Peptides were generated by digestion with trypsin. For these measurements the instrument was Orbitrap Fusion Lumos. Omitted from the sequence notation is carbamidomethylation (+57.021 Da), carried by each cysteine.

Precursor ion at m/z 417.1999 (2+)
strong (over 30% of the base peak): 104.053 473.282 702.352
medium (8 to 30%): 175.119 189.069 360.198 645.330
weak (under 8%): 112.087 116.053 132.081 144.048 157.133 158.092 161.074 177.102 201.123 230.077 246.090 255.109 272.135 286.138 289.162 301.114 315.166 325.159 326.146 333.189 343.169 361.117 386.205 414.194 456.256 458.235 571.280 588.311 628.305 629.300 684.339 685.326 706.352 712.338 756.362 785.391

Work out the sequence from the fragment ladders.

The precursor's neutral mass is 832.385 Da, given m/z 417.1999 and charge 2+.

y series, reading in from the C-terminus, initial value water plus a proton (19.018):
y1 175.119: +156.101 = R
y2 289.162: +114.043 = N
y3 360.198: +71.036 = A
y4 473.282: +113.084 = L/I
y5 588.311: +115.029 = D
y6 645.330: +57.019 = G
y7 702.352: +57.022 = G
Mass difference, last y ion to MH+: 131.04 = M

The b series goes from the N-terminus, and its starting value is a proton (1.007):
b2 189.069: +188.062 = a gap that could be G + M, or S + T
b3 246.090: +57.021 = G
b4 361.117: +115.027 = D

matched_peptide = MGGDIANR; calculated_mass = 832.386 Da. The ladders do not distinguish L from I.

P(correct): 99%
Peak annotations:
- imm(M), 104.053
- imm(R-NH3), 112.087
- y1-NH3+, 158.092
- a2+, 161.074
- y1+, 175.119
- b2+, 189.069
- internal GGD, 230.077
- b3+, 246.090
- y2-NH3+, 272.135
- internal GDI, 286.138
- y2+, 289.162
- y3-NH3+, 343.169
- y3+, 360.198
- b4+, 361.117
- y4-NH3+, 456.256
- y4+, 473.282
- y5-NH3+, 571.280
- y5+, 588.311
- y6-NH3+, 628.305
- y6+, 645.330
- y7-H2O+, 684.339
- y7-NH3+, 685.326
- y7+, 702.352